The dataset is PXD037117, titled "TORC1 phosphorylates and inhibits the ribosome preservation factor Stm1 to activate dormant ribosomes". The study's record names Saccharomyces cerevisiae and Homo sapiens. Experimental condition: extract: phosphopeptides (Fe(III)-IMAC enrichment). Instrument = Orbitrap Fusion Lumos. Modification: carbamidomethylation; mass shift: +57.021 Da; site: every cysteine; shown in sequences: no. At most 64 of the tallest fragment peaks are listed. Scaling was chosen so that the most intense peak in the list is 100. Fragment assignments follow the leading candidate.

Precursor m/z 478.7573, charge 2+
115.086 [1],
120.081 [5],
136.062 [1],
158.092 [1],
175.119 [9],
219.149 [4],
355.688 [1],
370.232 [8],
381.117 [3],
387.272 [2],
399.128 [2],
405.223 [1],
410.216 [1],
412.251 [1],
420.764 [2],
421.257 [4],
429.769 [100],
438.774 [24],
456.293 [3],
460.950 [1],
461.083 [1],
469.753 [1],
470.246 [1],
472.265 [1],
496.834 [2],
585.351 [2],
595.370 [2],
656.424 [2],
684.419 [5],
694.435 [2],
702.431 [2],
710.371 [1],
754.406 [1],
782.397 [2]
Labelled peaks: y1 +R = 175.119, y3 +LV = 387.272, y5 +RS[Phospho] = 710.371, y5^2 = 355.688, y6^2 +V = 405.223, b6 = 782.397, y1-17 = 158.092, y4-98 = 456.293, b4-98 = 472.265, b5-98 = 585.351, b6-98 = 684.419, a2 = 219.149, a6 = 754.406, p-98^2 = 429.769, p-18^2 = 469.753, p-17^2 = 470.246, immonium F = 120.081
Proposed sequence: FVRS[Phospho]LVR
Probability: 0.99
PTMs: phosphorylation on S4
Chemical formula: C40H70N13O12P
Monoisotopic mass: 955.5005 Da
Error: -0.4 ppm
Share of listed intensity explained: 70%
Backbone bonds with an ion: 4 of 6
Order not fixed by the main ion series: R3-S4, L5-V6